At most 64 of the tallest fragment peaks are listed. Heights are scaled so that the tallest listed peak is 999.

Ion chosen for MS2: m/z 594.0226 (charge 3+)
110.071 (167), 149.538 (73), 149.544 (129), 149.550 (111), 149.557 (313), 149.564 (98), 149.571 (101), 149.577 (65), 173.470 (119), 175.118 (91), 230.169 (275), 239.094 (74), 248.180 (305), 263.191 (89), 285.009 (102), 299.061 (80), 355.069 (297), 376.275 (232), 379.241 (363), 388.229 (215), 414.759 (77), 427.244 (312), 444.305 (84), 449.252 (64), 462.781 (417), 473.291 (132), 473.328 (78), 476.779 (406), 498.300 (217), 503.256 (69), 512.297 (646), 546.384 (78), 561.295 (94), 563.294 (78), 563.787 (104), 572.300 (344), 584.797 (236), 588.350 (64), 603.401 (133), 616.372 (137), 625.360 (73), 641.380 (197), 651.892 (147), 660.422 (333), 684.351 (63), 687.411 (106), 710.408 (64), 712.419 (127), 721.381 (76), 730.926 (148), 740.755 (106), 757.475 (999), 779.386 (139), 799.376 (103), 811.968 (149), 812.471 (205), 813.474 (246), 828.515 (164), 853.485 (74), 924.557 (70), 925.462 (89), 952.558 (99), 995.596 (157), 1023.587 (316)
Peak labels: 230.169 [whole tag], 376.275 [y1], 379.241 [y6 2+], 414.759 [y7 2+], 427.244 [b5 2+], 476.779 [b6 2+], 512.297 [b7 2+], 546.384 [y3], 588.350 [p-NH3 3+], 603.401 [y4], 625.360 [b3-NH3], 660.422 [y5], 757.475 [y6], 828.515 [y7], 853.485 [b5], 924.557 [a6], 952.558 [b6], 995.596 [a7], 1023.587 [b7]
Rank 1: [TMT6plex]-RQQPNVAPGGGLK[TMT6plex], probability 99%
PTMs: a TMT 6/10/11-plex tag on the N-terminus and a TMT 6/10/11-plex tag on K13 | Chemical formula: C72[13C]8H136N22[15N]2O21 | Monoisotopic mass: 1779.0521 Da | Share of listed intensity explained: 43% | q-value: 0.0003 | Protein match: Chitin synthase (CTHT_0051660, G0SDG1) | Precursor neutral mass: 1779.046 Da | Order not shown by the fragments: R1-N5, G11-L12

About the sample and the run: Source organism: Thermochaetoides thermophila. Digestion enzyme: trypsin. Acquisition: HCD on Q Exactive Plus.